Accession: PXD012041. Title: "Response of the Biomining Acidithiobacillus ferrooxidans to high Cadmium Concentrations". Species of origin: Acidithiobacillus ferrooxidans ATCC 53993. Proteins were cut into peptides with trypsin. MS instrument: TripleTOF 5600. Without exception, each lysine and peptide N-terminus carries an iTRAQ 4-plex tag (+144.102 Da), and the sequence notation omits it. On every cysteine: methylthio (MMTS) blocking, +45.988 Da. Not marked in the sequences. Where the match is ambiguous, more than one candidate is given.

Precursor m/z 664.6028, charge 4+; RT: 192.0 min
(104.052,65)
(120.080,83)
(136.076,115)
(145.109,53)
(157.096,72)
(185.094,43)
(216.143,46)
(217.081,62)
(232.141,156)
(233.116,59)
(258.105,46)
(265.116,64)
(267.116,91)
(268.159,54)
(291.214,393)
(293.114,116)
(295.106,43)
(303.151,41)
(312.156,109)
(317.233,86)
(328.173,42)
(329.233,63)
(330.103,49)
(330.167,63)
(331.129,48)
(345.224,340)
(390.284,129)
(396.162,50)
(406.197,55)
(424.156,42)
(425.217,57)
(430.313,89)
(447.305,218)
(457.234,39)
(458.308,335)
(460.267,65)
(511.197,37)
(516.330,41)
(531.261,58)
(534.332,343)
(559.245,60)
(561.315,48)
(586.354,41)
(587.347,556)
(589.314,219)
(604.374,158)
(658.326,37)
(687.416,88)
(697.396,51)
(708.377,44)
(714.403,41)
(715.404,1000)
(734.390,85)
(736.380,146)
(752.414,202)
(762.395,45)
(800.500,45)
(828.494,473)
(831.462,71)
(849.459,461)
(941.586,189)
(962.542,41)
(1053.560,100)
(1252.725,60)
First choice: SILEQILLDTMYELPSMSGVK [almost certain]
Modified residues: only the fixed ones
Monoisotopic mass: 2654.4154 Da
Share of listed intensity explained: 77%
Backbone bonds with an ion: 14 of 20
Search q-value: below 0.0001
Protein match: ATP-dependent Clp protease ATP-binding subunit ClpX (clpX, B5EQ29)
Protein positions: 372-392
Protein's organism: Acidithiobacillus ferrooxidans
Observed mass: 2654.382 Da
Order not shown by the fragments: L8-E13, S16-M17
Fragment assignments:
(104.052,65) = immonium M
(120.080,83) = unknown
(136.076,115) = immonium Y
(145.109,53) = whole tag
(157.096,72) = internal GV
(185.094,43) = unknown
(216.143,46) = unknown
(217.081,62) = internal DT
(232.141,156) = b1
(233.116,59) = unknown
(258.105,46) = internal EQ
(265.116,64) = internal YE-CO
(267.116,91) = unknown
(268.159,54) = unknown
(291.214,393) = y1
(293.114,116) = internal YE
(295.106,43) = unknown
(303.151,41) = unknown
(312.156,109) = internal LDT-H2O
(317.233,86) = a2
(328.173,42) = unknown
(329.233,63) = unknown
(330.103,49) = unknown
(330.167,63) = internal LDT
(331.129,48) = unknown
(345.224,340) = b2
(390.284,129) = y2
(396.162,50) = unknown
(406.197,55) = internal YEL
(424.156,42) = internal MYE
(425.217,57) = unknown
(430.313,89) = a3
(447.305,218) = y3
(457.234,39) = unknown
(458.308,335) = b3
(460.267,65) = unknown
(511.197,37) = unknown
(516.330,41) = y4-H2O
(531.261,58) = unknown
(534.332,343) = y4
(559.245,60) = unknown
(561.315,48) = unknown
(586.354,41) = unknown
(587.347,556) = b4
(589.314,219) = unknown
(604.374,158) = unknown
(658.326,37) = unknown
(687.416,88) = a5
(697.396,51) = b5-H2O
(708.377,44) = unknown
(714.403,41) = unknown
(715.404,1000) = b5
(734.390,85) = y6-H2O
(736.380,146) = unknown
(752.414,202) = y6
(762.395,45) = unknown
(800.500,45) = a6
(828.494,473) = b6
(831.462,71) = y7-H2O
(849.459,461) = y7
(941.586,189) = b7
(962.542,41) = y8
(1053.560,100) = unknown
(1252.725,60) = b10-H2O